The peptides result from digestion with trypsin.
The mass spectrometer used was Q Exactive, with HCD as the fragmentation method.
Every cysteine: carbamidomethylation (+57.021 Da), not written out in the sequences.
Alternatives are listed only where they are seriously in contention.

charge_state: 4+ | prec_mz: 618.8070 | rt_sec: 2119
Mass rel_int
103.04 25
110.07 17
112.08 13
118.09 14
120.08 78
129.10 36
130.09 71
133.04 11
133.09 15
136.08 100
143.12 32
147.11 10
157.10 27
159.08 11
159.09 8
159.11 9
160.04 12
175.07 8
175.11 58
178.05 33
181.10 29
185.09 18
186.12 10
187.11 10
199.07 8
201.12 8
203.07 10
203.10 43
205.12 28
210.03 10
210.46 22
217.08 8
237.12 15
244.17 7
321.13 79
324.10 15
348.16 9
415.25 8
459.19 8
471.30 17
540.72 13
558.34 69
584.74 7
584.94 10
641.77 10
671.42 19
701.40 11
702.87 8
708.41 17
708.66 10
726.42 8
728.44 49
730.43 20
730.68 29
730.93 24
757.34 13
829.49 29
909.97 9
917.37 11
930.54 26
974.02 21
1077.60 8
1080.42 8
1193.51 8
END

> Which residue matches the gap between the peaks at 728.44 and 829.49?
The interval measures 101.05 and matches threonine (T), residue mass 101.05.

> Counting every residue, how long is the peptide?
The peptide is 22 residues long.

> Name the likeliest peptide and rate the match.
TTYCGAGWRNDIFTTGLSARPK, confident, 99%

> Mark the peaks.
F immonium	120.08
y1-H2O	129.10
y1-NH3	130.09
C(cam) immonium	133.04
Y immonium	136.08
y1	147.11
TG internal	159.08
W immonium	159.09
a2	175.11
b2-H2O	185.09
LS internal	201.12
b2	203.10
y2	244.17
YC internal	324.10
b3-H2O	348.16
y8^2	415.25
y4	471.30
y5	558.34
b11^2	641.77
y6	671.42
y7	728.44
y8	829.49
y9	930.54
y18^2	974.02
y10	1077.60

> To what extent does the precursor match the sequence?
Calc. m/z 618.8077, error -1.1 ppm.

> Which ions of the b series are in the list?
b2 and b11.

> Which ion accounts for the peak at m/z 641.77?
m/z 641.77 represents b11^2, namely the first 11 residues (TTYCGAGWRND), charge 2+.